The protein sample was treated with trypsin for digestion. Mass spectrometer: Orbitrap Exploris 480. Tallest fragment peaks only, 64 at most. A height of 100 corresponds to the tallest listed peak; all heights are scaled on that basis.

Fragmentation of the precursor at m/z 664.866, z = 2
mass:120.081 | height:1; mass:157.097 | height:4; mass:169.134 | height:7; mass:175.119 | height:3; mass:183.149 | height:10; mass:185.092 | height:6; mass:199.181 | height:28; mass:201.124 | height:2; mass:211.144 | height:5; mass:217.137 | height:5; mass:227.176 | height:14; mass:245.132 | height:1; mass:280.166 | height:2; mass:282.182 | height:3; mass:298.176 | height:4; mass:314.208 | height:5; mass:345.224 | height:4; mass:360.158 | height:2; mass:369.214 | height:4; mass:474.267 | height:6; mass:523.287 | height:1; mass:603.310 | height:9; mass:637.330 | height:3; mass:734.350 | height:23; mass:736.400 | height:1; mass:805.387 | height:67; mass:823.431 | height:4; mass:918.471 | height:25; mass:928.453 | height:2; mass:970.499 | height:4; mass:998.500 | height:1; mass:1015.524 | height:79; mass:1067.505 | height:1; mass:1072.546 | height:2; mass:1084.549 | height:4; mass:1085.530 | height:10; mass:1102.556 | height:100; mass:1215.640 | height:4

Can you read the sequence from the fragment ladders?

The uncharged mass of the precursor at m/z 664.866 (2+) is 1327.717 Da.

Starting from water plus a proton (19.018), the y series reads from the C-terminus:
y1 175.119: +156.101 = R
y3 345.224: +170.105 = possibly A + V, or G + L/I
y4 474.267: +129.043 = E
y5 603.310: +129.043 = E
y6 734.350: +131.040 = M
y7 805.387: +71.037 = A
y8 918.471: +113.084 = L/I
y9 1015.524: +97.053 = P
y10 1102.556: +87.032 = S
y11 1215.640: +113.084 = L/I
The whole peptide (MH+) lies 113.08 above the last y ion, matching L/I

b series, read from the N-terminus, beginning at a proton (1.007):
b2 227.176: +226.169 = a gap consistent with L/I + L/I
b3 314.208: +87.032 = S

The steps fix LLSPLAMEE[170.105]R, where a mass stands for residues that they leave open. L stands for leucine or isoleucine, which have the same mass.

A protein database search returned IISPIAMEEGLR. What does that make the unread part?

170.105 Da is GL, whose residues add up to 170.106.
The whole peptide comes to 1327.717 Da, against 1327.717 measured.

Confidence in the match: 99%
Peak labels:
| m/z | ion |
|---|---|
| 157.097 | internal SP-CO |
| 175.119 | y1 |
| 183.149 | internal PI-CO |
| 185.092 | internal SP |
| 199.181 | a2 |
| 201.124 | internal IS |
| 211.144 | internal PI |
| 227.176 | b2 |
| 280.166 | internal ISP-H2O |
| 282.182 | internal PIA |
| 298.176 | internal ISP |
| 314.208 | b3 |
| 345.224 | y3 |
| 369.214 | internal SPIA |
| 474.267 | y4 |
| 603.310 | y5 |
| 734.350 | y6 |
| 805.387 | y7 |
| 918.471 | y8 |
| 998.500 | y9-NH3 |
| 1015.524 | y9 |
| 1084.549 | y10-H2O |
| 1085.530 | y10-NH3 |
| 1102.556 | y10 |
| 1215.640 | y11 |